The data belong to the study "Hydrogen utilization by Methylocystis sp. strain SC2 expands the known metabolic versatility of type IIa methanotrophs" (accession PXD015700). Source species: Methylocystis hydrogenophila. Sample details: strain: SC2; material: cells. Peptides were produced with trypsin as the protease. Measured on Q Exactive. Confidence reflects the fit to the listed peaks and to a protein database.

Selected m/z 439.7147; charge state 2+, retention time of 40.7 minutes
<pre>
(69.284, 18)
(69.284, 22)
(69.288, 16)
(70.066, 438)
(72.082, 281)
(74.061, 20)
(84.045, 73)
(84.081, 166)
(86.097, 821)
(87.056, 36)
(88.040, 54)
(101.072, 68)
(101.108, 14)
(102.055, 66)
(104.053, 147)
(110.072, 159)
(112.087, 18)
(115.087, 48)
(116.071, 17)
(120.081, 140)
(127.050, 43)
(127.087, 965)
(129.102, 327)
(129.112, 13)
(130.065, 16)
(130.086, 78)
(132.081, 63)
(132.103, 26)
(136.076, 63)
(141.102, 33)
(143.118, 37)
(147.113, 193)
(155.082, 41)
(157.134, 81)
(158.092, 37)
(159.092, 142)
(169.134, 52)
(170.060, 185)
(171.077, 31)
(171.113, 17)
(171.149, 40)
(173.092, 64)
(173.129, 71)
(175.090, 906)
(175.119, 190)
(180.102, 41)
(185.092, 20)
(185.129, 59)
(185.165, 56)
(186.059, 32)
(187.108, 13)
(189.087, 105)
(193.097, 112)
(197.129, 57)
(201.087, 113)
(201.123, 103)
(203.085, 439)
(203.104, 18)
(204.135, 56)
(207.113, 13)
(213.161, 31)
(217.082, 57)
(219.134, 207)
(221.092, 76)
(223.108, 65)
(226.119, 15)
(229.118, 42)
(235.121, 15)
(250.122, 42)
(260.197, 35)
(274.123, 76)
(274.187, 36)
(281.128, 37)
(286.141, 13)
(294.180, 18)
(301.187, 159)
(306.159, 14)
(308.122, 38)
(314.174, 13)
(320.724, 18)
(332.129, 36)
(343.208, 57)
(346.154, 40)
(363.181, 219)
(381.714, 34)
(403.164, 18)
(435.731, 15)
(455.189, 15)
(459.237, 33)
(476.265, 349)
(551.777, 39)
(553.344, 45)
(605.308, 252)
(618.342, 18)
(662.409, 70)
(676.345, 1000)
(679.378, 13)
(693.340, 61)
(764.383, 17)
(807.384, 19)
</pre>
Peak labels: 175.119 [y1 +R], 306.159 [y2 +M], 363.181 [y3 +G], 476.265 [y4 +L], 605.308 [y5 +E], 676.345 [y6 +A], 807.384 [y7 +M], 203.085 [b2 +AM], 274.123 [b3 +A], 403.164 [b4 +E], 158.092 [y1-NH3], 346.154 [y3-NH3], 459.237 [y4-NH3], 175.090 [a2], 143.118 [internal-LG-CO], 171.113 [internal-LG], 173.092 [internal-AE-CO], 201.087 [internal-AE], 332.129 [internal-MAE], 84.045 [E-H2O immonium], 86.097 [L/I immonium], 102.055 [E immonium], 104.053 [M immonium], 112.087 [R-NH3 immonium], 129.112 [R immonium]
Sequences that fit:
  AMAELGMR | almost certain
Modified residues: none | Chemical formula: C35H63N11O11S2 | Monoisotopic mass: 877.4150 Da | Backbone bonds with an ion: 7 of 7 | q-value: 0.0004 | Protein: Probable cytosol aminopeptidase (pepA, A0A9W6LS17)